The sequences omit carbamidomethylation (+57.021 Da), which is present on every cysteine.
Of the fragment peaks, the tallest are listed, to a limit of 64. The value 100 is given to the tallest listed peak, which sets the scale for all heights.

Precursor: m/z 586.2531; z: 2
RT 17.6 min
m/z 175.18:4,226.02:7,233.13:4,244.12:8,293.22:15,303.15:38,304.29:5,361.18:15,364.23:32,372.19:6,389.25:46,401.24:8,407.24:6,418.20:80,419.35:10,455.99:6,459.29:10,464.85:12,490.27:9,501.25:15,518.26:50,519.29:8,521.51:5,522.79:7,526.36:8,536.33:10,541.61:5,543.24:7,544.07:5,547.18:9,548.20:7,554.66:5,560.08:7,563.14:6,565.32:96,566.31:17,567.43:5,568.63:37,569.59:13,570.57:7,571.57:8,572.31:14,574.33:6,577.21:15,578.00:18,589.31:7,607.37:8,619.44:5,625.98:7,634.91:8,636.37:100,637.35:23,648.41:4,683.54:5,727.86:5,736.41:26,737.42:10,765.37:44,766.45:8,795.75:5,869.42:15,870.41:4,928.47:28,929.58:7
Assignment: ENYEAFDQR, probability 99%
Mods: none
Elemental formula: C50H70N14O19
Intensity explained: 66%
Bonds covered: 7 of 8
Source protein: Trichohyalin (Tb07.13M20.220, Q57YC0)
Residues: 50-58
Organism: Trypanosoma brucei
Measured neutral mass: 1170.492 Da
Residues the ladder does not order: E1-N2
What each peak is:
175.18	y1
244.12	b2
303.15	y2
389.25	b3-18
401.24	y3-17
407.24	b3
418.20	y3
419.35	y3 isotope
464.85	y7^2+
518.26	b4-18
536.33	b4
565.32	y4
566.31	y4 isotope
577.21	prec-18^2+
589.31	b5-18
607.37	b5
636.37	y5
637.35	y5 isotope
736.41	b6-18
737.42	b6-18 isotope
765.37	y6
766.45	y6 isotope
869.42	b7
870.41	b7 isotope
928.47	y7
929.58	y7 isotope

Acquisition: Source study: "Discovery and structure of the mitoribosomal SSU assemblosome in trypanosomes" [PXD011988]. The sample material stems from Trypanosoma brucei brucei TREU927. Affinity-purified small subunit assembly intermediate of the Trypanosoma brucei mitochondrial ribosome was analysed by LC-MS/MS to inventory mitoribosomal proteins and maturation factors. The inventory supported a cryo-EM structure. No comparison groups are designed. The sample: strain: TREU927; material: affinity-purified mitoribosomal small subunit assembly intermediate. Proteins were digested with trypsin. MS instrument: LTQ Orbitrap Elite. Fragment m/z values are accurate only to about 0.5.